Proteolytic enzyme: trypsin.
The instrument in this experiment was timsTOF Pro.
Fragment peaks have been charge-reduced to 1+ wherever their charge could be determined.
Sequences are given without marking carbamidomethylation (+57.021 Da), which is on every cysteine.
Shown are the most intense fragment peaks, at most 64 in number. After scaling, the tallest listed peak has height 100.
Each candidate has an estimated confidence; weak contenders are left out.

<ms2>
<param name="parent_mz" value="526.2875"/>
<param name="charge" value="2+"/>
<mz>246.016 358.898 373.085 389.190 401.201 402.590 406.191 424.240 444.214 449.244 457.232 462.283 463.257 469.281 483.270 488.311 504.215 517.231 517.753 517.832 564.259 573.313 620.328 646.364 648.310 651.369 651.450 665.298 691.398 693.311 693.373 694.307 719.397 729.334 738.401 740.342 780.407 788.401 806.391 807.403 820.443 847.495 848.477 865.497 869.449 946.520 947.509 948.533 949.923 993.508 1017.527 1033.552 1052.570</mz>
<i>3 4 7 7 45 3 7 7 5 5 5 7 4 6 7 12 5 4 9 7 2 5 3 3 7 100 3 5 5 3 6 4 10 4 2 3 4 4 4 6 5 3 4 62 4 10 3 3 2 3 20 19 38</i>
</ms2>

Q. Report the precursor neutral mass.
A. Evaluating 2 × (m/z − 1.00728) gives 1050.560 Da.

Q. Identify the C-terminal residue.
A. Lysine, symbol K.

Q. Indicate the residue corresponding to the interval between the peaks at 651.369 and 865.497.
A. Gap of 214.128 observed, consistent with residue mass 214.132 for lysine (K) with hydroxyisobutyrylation.

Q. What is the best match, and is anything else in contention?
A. DAK(+86.04)YELVK 90%

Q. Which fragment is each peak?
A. b3 = 401.201; y4 = 488.311; b4 = 564.259; internal K(+86.04)YEL = 620.328; y5 = 651.369; b5 = 693.311; b6 = 806.391; y6-H2O = 847.495; y6-NH3 = 848.477; y6 = 865.497